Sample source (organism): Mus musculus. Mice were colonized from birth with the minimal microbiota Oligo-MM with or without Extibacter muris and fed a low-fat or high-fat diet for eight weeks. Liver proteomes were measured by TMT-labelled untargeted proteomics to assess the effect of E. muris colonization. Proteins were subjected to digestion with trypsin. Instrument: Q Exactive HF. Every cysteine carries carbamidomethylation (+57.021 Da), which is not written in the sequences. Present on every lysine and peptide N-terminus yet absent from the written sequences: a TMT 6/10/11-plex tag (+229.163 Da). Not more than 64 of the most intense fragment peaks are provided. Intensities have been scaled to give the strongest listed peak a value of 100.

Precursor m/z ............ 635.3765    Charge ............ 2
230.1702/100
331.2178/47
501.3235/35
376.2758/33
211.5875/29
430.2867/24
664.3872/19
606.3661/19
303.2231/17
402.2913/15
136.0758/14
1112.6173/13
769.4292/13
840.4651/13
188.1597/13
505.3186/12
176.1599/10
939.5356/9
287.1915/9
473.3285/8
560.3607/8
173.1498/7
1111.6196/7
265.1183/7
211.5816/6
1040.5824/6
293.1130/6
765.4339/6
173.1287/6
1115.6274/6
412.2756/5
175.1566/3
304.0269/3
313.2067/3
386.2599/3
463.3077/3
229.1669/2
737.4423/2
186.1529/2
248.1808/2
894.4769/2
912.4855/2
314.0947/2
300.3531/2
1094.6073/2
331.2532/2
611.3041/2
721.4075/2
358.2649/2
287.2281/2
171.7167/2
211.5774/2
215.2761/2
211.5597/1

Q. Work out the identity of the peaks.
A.
136.0758: Y immonium
230.1702: whole tag
265.1183: int YT
303.2231: a1
331.2178: b1
358.2649: y1-H2O
376.2758: y1
402.2913: a2
412.2756: b2-H2O
430.2867: b2
473.3285: a3
501.3235: b3
505.3186: y2
606.3661: y3
664.3872: b4
737.4423: a5
765.4339: b5
769.4292: y4
840.4651: y5
894.4769: b6
939.5356: y6

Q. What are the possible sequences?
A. TVAYTEK
Conf.: 99%
Alternative assignments: n/a

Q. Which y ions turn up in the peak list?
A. y1, y2, y3, y4, y5 and y6.

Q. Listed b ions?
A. b1, b2, b3, b4, b5 and b6.

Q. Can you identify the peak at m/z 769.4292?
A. Assignment for m/z 769.4292: y4, i.e. the last 4 residues (YTEK), charge 1+.